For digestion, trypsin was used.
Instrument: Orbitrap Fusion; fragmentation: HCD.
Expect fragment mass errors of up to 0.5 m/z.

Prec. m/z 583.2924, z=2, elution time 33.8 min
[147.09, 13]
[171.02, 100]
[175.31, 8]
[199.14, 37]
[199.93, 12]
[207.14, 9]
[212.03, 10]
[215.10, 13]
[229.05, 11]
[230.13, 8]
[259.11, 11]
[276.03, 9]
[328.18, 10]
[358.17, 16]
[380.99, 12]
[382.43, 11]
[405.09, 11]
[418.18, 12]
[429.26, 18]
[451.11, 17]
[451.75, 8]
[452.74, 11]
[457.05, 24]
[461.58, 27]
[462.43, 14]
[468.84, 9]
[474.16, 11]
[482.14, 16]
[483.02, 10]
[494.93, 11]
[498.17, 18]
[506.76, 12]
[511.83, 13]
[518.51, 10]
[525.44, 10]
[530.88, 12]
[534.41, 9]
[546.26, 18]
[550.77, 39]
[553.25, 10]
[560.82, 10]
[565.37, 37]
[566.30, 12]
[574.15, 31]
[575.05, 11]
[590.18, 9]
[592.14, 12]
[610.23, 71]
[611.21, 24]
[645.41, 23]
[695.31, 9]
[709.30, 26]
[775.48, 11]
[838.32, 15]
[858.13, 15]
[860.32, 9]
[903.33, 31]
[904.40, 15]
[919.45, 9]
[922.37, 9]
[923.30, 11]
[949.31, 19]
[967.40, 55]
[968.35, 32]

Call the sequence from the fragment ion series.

The neutral mass calculated from the precursor m/z 583.2924 and charge 2+ is 1164.570 Da.

y ladder (C-terminus first), start = water + proton (19.018):
y1 147.09: +128.07 = K/Q
y3 380.99: +233.90 = a gap consistent with A + Y, or F + S, or H + P, or M(+15.99) + S
y4 482.14: +101.15 = T
y5 553.25: +71.11 = A
y6 610.23: +56.98 = G
y7 709.30: +99.07 = V
y8 838.32: +129.02 = E
y9 967.40: +129.08 = E
From the last y ion up to MH+: 198.18 = a gap consistent with P + T, or V + V

b ions in order from the N-terminus, measured from a proton (1.007):
b2 199.14: +198.13 = a gap consistent with P + T, or V + V
b3 328.18: +129.04 = E
b4 457.05: +128.87 = E

So far the sequence reads (198.13 Da)EEVGAT(233.90 Da)(K/Q), with masses in place of the unread parts.

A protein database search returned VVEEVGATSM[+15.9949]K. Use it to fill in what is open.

The gap of 198.13 is VV, calculated 198.137.
The gap of 233.90 is SM[+15.9949], calculated 234.067.
The peptide's calculated mass is 1164.570 Da.

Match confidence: secure
Identified fragments:
  147.09 y1
  171.02 a2
  199.14 b2
  328.18 b3
  380.99 y3
  429.26 a4
  457.05 b4
  482.14 y4
  553.25 y5
  574.15 prec-H2O(2+)
  610.23 y6
  611.21 y6 13C
  709.30 y7
  838.32 y8
  967.40 y9
  968.35 y9 13C